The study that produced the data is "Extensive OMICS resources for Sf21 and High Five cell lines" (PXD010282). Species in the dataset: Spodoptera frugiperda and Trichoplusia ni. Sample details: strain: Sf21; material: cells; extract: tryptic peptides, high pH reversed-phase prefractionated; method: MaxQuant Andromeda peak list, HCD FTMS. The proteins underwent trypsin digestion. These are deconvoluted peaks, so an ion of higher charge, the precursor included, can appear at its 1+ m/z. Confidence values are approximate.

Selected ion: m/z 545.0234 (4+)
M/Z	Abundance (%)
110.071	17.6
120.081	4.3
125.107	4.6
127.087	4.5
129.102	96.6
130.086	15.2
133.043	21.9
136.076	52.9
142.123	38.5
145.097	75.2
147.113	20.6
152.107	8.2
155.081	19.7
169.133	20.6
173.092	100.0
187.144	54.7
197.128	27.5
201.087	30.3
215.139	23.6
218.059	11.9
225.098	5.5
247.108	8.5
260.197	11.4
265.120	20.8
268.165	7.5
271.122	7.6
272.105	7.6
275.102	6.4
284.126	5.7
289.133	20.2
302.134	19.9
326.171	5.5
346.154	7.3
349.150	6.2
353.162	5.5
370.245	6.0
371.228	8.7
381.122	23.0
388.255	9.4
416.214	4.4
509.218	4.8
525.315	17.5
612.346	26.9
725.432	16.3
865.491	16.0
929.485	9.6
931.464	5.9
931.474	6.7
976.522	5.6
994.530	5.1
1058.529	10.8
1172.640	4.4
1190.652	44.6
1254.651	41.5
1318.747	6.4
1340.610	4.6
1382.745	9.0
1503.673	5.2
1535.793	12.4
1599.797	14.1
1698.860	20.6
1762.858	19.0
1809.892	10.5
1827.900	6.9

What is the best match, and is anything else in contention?
ITAEYGC[+57.0215]KPVEGM[+15.9949]LSHQLK
How sure: 0.99
Other possibilities: -

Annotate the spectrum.
110.071 → imm. H
129.102 → y1-18
130.086 → y1-17
133.043 → imm. C(cam)
136.076 → imm. Y
147.113 → y1
187.144 → a2
197.128 → b2-18
215.139 → b2
260.197 → y2
268.165 → b3-18
284.126 → internal-TAE-18
302.134 → internal-TAE
326.171 → internal-PVE
346.154 → internal-GC[+57.0215]K
370.245 → y3-18
371.228 → y3-17
381.122 → internal-YGC[+57.0215]
388.255 → y3
509.218 → internal-YGC[+57.0215]K
525.315 → y4
612.346 → y5
725.432 → y6
865.491 → y8-64
929.485 → y8
994.530 → y9-64
1058.529 → y9
1190.652 → y11-64
1254.651 → y11
1318.747 → y12-64
1382.745 → y12
1535.793 → y14-64
1599.797 → y14
1698.860 → y15-64
1762.858 → y15
1827.900 → y16-64

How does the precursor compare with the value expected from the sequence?
Compared with the calculated m/z (545.0237), the error amounts to -0.5 ppm.

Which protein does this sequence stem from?
Proliferation-associated protein 2G4 (LOC118268095, A0A2H1WJA6, Spodoptera frugiperda), residues 169 to 187.